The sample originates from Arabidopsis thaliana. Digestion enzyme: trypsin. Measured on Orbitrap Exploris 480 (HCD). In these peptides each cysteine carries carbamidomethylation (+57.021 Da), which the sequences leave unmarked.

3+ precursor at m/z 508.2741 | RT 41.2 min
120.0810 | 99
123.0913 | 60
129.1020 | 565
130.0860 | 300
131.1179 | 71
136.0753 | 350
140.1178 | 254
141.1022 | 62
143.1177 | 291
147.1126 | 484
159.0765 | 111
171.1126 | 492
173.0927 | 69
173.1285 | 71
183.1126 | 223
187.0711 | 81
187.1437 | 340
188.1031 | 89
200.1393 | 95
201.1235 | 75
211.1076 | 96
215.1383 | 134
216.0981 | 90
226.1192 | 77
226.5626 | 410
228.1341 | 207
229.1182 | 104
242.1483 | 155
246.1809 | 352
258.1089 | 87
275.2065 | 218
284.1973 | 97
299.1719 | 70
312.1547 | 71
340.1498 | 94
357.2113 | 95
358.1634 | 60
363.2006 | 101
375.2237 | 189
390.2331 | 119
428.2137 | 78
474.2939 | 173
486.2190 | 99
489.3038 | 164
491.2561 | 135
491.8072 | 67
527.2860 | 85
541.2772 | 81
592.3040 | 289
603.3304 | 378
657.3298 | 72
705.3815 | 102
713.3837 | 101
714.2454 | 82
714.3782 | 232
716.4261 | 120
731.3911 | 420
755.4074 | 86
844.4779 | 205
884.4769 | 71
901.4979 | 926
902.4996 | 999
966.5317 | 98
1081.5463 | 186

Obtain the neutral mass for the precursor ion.
(m/z − 1.00728) × 3 = 1521.800 Da.

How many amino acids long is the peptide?
It has 13 residues.

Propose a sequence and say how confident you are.
LNTLDSYNIVDKK
Confidence: 0.99

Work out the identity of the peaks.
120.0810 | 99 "none"
123.0913 | 60 "none"
129.1020 | 565 "y1-18"
130.0860 | 300 "y1-17"
131.1179 | 71 "none"
136.0753 | 350 "imm(Y)"
140.1178 | 254 "none"
141.1022 | 62 "none"
143.1177 | 291 "none"
147.1126 | 484 "y1"
159.0765 | 111 "none"
171.1126 | 492 "none"
173.0927 | 69 "none"
173.1285 | 71 "none"
183.1126 | 223 "none"
187.0711 | 81 "none"
187.1437 | 340 "none"
188.1031 | 89 "none"
200.1393 | 95 "a2"
201.1235 | 75 "none"
211.1076 | 96 "b2-17"
215.1383 | 134 "none"
216.0981 | 90 "none"
226.1192 | 77 "none"
226.5626 | 410 "none"
228.1341 | 207 "b2"
229.1182 | 104 "none"
242.1483 | 155 "none"
246.1809 | 352 "none"
258.1089 | 87 "none"
275.2065 | 218 "y2"
284.1973 | 97 "none"
299.1719 | 70 "none"
312.1547 | 71 "b3-17"
340.1498 | 94 "none"
357.2113 | 95 "none"
358.1634 | 60 "none"
363.2006 | 101 "none"
375.2237 | 189 "none"
390.2331 | 119 "y3"
428.2137 | 78 "none"
474.2939 | 173 "none"
486.2190 | 99 "none"
489.3038 | 164 "y4"
491.2561 | 135 "none"
491.8072 | 67 "none"
527.2860 | 85 "none"
541.2772 | 81 "y9^2+"
592.3040 | 289 "none"
603.3304 | 378 "none"
657.3298 | 72 "none"
705.3815 | 102 "none"
713.3837 | 101 "none"
714.2454 | 82 "none"
714.3782 | 232 "none"
716.4261 | 120 "y6"
731.3911 | 420 "none"
755.4074 | 86 "none"
844.4779 | 205 "none"
884.4769 | 71 "none"
901.4979 | 926 "none"
902.4996 | 999 "none"
966.5317 | 98 "y8"
1081.5463 | 186 "y9"

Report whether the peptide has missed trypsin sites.
The number of missed sites is 1: after K12.

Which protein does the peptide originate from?
Thiohydroximate-O-sulfate sulfur/sulfate-lyase (nitrile-forming) NSP1 (NSP1, Q9SDM9), residues 293 to 305 (shared; other genes: 4).

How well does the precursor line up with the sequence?
A theoretical m/z of 508.2752 puts the error at -2.2 ppm.

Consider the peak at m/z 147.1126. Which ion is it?
The signal at m/z 147.1126 corresponds to y1, namely the last residue (K), charge 1+.